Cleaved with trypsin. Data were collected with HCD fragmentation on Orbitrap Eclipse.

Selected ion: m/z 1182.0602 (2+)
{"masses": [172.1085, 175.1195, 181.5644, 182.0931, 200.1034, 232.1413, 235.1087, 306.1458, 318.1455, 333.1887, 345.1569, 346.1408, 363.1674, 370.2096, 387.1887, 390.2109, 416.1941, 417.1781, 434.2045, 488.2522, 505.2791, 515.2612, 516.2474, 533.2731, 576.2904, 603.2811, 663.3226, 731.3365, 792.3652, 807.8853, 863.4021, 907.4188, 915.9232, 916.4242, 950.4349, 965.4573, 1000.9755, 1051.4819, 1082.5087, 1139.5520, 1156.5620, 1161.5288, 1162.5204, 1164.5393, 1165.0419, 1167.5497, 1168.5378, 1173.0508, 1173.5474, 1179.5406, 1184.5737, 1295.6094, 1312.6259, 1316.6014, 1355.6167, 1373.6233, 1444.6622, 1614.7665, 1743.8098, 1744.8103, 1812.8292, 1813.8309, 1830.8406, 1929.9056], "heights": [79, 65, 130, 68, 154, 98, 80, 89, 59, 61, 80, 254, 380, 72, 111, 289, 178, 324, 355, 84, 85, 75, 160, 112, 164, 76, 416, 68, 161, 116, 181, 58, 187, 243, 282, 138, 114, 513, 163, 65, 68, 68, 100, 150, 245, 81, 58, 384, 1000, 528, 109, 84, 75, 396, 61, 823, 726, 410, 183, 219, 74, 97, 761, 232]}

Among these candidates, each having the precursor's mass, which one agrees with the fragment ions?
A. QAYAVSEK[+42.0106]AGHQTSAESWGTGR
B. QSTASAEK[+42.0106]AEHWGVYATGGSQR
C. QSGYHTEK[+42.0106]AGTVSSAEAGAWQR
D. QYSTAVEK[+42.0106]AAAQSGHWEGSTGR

A. Matched b and y ions per candidate: 29 for A, 3 for B, 1 for C and 5 for D.

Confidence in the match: high, 99%
Fragment matches:
ion	m/z
a2+	172.1085
y1+	175.1195
b2-H2O+	182.0931
b2+	200.1034
y2+	232.1413
int(AY)	235.1087
int(AYA)	306.1458
y3+	333.1887
b3-H2O+	345.1569
b3-NH3+	346.1408
b3+	363.1674
int(SEK[+42.0106])	387.1887
y4+	390.2109
b4-H2O+	416.1941
b4-NH3+	417.1781
b4+	434.2045
a5+	505.2791
b5-H2O+	515.2612
b5-NH3+	516.2474
b5+	533.2731
y5+	576.2904
b6-NH3+	603.2811
y6+	663.3226
b7-H2O+	731.3365
y7+	792.3652
y15++	807.8853
y8+	863.4021
y17-NH3++	907.4188
y17++	915.9232
y17++ isotope	916.4242
y9+	950.4349
y18++	965.4573
y19++	1000.9755
y10+	1051.4819
y20++	1082.5087
y11-H2O+	1161.5288
y11-NH3+	1162.5204
b11-NH3+	1167.5497
parent-H2O++	1173.0508
parent-NH3++	1173.5474
y11+	1179.5406
b11+	1184.5737
b12-NH3+	1295.6094
b12+	1312.6259
y12+	1316.6014
y13-H2O+	1355.6167
y13+	1373.6233
y14+	1444.6622
y15+	1614.7665
y16+	1743.8098
y16+ isotope	1744.8103
y17-H2O+	1812.8292
y17-H2O+ isotope	1813.8309
y17+	1830.8406
y18+	1929.9056